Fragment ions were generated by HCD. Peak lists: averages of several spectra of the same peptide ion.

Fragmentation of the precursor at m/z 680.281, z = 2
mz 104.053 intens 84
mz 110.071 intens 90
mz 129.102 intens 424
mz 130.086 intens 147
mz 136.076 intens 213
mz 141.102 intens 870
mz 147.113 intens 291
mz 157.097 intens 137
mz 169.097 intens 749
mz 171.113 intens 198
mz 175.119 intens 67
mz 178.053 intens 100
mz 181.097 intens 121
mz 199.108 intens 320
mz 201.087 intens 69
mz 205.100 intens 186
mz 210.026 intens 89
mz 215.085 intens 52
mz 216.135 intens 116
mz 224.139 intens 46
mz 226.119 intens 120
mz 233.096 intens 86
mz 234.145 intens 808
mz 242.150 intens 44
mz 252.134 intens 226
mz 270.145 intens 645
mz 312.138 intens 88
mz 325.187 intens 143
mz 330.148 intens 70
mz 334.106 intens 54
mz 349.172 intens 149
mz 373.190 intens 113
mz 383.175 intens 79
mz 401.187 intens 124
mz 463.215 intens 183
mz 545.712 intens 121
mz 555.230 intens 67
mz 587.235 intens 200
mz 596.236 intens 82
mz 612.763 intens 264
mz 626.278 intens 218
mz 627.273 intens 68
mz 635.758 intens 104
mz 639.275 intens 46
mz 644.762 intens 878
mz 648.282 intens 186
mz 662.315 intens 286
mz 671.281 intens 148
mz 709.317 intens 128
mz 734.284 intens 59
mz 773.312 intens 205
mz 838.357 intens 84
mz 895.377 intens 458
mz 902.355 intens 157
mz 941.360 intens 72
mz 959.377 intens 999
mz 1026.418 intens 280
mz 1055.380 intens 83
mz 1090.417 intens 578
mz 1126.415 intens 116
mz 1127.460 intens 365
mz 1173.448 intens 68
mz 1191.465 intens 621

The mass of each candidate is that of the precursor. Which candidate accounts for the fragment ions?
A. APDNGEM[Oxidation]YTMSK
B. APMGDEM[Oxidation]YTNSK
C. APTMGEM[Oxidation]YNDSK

C - APTMGEM[Oxidation]YNDSK. Series b and y, matched ions: 7 for A, 7 for B and 18 for C.

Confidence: 0.99
Interpreted peaks: imm(M) at 104.053, y1-H2O at 129.102, y1-NH3 at 130.086, imm(Y) at 136.076, a2 at 141.102, y1 at 147.113, b2 at 169.097, int PT-CO at 171.113, int PT-H2O at 181.097, int PT at 199.108, int TM-CO at 205.100, int TM-H2O at 215.085, y2-H2O at 216.135, int TM at 233.096, y2 at 234.145, a3 at 242.150, b3-H2O at 252.134, b3 at 270.145, int PTM-H2O at 312.138, int PTM at 330.148, int GEM[Oxidation] at 334.106, y3 at 349.172, a4 at 373.190, b4-H2O at 383.175, b4 at 401.187, y4 at 463.215, y9(2+) at 545.712, y10(2+) at 596.236, y11-CH4SO(2+) at 612.763, y5 at 626.278, y5+i at 627.273, y11-H2O(2+) at 635.758, y11(2+) at 644.762, prec-CH4SO(2+) at 648.282, prec-H2O(2+) at 671.281, y6-CH4SO at 709.317, b7 at 734.284, y6 at 773.312, y7-CH4SO at 838.357, y8-CH4SO at 895.377, y7 at 902.355, y8-H2O at 941.360, y8 at 959.377, y9-CH4SO at 1026.418, y9 at 1090.417, b10 at 1126.415, y10-CH4SO at 1127.460, y10-H2O at 1173.448, y10 at 1191.465